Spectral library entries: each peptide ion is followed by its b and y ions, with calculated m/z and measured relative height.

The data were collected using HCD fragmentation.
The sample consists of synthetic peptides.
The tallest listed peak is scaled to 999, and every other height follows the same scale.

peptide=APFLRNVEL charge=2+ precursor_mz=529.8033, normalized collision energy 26
132.102	210	y1
169.097	220	b2
261.145	80	y2
316.166	90	b3
360.213	10	y3
399.735	150	b7++
445.758	50	y7++
464.256	599	b8++
494.285	999	y8++
585.351	40	b5
630.357	170	y5
699.394	60	b6
743.441	250	y6
798.462	370	b7
890.509	579	y7
927.505	340	b8
987.562	70	y8

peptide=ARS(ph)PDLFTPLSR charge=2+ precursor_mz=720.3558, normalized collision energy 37
175.119	380	y1
228.146	300	b2
262.151	90	y2
375.235	20	y3
395.144	330	b3
472.288	430	y4
523.287	30	y9++
573.336	220	y5
607.224	180	b5
833.488	949	y7
867.376	40	b7
948.515	120	y8
968.424	20	b8
1045.568	999	y9

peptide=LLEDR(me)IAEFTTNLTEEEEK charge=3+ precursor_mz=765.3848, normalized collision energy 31
147.113	60	y1
227.175	120	b2
276.155	80	y2
405.198	70	y3
534.241	160	y4
663.283	270	y5
764.331	999	y6
765.912	270	b13++
825.483	100	b7
877.415	260	y7
954.525	709	b8
991.458	410	y8
1034.490	250	y17++
1092.505	460	y9
1101.594	320	b9
1193.553	80	y10
1202.642	70	b10

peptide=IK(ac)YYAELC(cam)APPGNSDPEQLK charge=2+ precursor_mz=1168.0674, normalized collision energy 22
260.197	30	y2
284.197	90	b2
447.260	80	b3
610.324	50	b4
614.351	170	y5
681.361	50	b5
729.378	20	y6
810.403	130	b6
816.410	40	y7
923.487	130	b7
930.453	20	y8
987.474	30	y9
1026.473	40	y18++
1083.518	110	b8
1084.527	170	y10
1154.555	460	b9
1181.580	999	y11
1251.608	30	b10
1252.617	200	y12
1412.647	150	y13
1525.732	70	y14
1654.774	30	y15
1721.784	10	b15
1725.811	20	y16

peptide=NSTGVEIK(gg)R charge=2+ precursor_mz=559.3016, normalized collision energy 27
175.119	130	y1
202.082	160	b2
303.130	140	b3
360.151	70	b4
417.257	120	y2
458.764	170	y7++
502.280	170	y8++
530.341	190	y3
659.383	589	y4
758.452	260	y5
815.473	999	y6
916.521	330	y7

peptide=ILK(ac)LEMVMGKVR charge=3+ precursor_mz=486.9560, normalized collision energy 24
175.119	20	y1
227.175	120	b2
274.187	10	y2
295.676	50	y5++
345.210	20	y6++
397.281	110	b3
410.730	30	y7++
459.304	90	y4
475.252	70	y8++
531.794	320	y9++
590.344	130	y5
616.846	999	y10++
639.408	40	b5
673.388	490	y11++
689.413	60	y6
770.448	50	b6
820.453	40	y7
869.516	20	b7
949.496	60	y8
1062.580	40	y9

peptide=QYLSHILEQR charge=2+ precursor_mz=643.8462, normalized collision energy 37
175.119	300	y1
292.129	220	b2
303.178	589	y2
398.227	320	y6++
405.213	120	b3
432.220	210	y3
441.743	150	y7++
545.304	699	y4
658.388	769	y5
795.447	619	y6
882.479	999	y7
995.563	669	y8
1158.627	50	y9

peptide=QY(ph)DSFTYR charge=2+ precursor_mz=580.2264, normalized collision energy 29
175.119	270	y1
338.182	549	y2
372.096	60	b2
439.230	999	y3
487.122	40	b3
574.154	10	b4
586.298	539	y4
673.330	500	y5
788.357	509	y6
1031.387	180	y7

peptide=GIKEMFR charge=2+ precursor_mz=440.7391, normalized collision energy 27
171.113	100	b2
175.119	70	y1
299.208	10	b3
322.187	70	y2
355.686	999	y5++
412.228	80	y6++
428.250	70	b4
453.228	310	y3
559.291	20	b5
582.270	919	y4
706.359	10	b6
710.365	819	y5

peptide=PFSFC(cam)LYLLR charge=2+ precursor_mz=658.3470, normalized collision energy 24
175.119	60	y1
245.128	470	b2
288.203	30	y2
332.160	130	b3
401.287	30	y3
479.229	40	b4
536.286	30	y8++
564.350	140	y4
639.260	50	b5
677.434	110	y5
837.465	250	y6
915.407	40	b7
984.534	200	y7
1028.491	30	b8
1071.566	999	y8
1141.575	30	b9
1218.634	230	y9